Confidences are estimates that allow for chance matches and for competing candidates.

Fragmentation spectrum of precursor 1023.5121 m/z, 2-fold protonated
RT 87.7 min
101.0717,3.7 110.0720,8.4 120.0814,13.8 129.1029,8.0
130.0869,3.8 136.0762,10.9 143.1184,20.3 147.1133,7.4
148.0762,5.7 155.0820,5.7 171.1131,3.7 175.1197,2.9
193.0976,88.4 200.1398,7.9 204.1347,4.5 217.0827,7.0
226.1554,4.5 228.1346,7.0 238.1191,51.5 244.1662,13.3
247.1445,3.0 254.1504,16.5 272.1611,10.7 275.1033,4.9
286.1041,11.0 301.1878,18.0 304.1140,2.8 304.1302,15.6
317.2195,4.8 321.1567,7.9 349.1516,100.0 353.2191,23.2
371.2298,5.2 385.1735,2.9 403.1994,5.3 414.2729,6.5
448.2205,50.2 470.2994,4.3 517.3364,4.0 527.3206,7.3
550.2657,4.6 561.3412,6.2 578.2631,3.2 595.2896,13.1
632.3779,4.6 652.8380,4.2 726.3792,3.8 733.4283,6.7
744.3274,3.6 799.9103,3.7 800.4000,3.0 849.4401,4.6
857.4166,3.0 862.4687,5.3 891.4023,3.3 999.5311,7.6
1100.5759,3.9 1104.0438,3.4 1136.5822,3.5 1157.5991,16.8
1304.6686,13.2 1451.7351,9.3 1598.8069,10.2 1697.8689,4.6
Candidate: [+57.0215]-YQVFFFGTHETAFLGPK
Confidence: 70%
Other candidates: another sequence or form (30%)
Precursor neutral mass: 2045.010 Da
Ion assignments:
m/z 101.0717: Imm-Q
m/z 110.0720: Imm-H
m/z 120.0814: Imm-F
m/z 129.1029: y1-H2O
m/z 130.0869: y1-NH3
m/z 136.0762: Imm-Y
m/z 143.1184: LG-CO internal
m/z 147.1133: y1
m/z 155.0820: GP internal
m/z 171.1131: LG internal
m/z 193.0976: a1
m/z 200.1398: QV-CO internal
m/z 226.1554: y2-H2O
m/z 228.1346: QV internal
m/z 244.1662: y2
m/z 247.1445: VF internal
m/z 301.1878: y3
m/z 321.1567: a2
m/z 349.1516: b2
m/z 414.2729: y4
m/z 448.2205: b3
m/z 561.3412: y5
m/z 578.2631: b4-NH3
m/z 595.2896: b4
m/z 632.3779: y6
m/z 652.8380: y12++
m/z 726.3792: y13++
m/z 733.4283: y7
m/z 799.9103: y14++
m/z 849.4401: y15++
m/z 862.4687: y8
m/z 999.5311: y9
m/z 1100.5759: y10
m/z 1157.5991: y11
m/z 1304.6686: y12
m/z 1451.7351: y13
m/z 1598.8069: y14
m/z 1697.8689: y15

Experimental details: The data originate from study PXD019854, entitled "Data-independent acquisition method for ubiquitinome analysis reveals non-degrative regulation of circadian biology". The sample derives from Homo sapiens. Sample details: strain: U2OS; material: cells; treatment: MG132 (proteasome inhibitor); dose: 10 µM; time: 4 h; medium: DMEM with 10% fetal bovine serum; extract: diGly (K-ε-GG) antibody enrichment; fraction: pool P1. The proteins were cleaved with trypsin. The peptide ions were fragmented by HCD; the mass spectrometer was Q Exactive.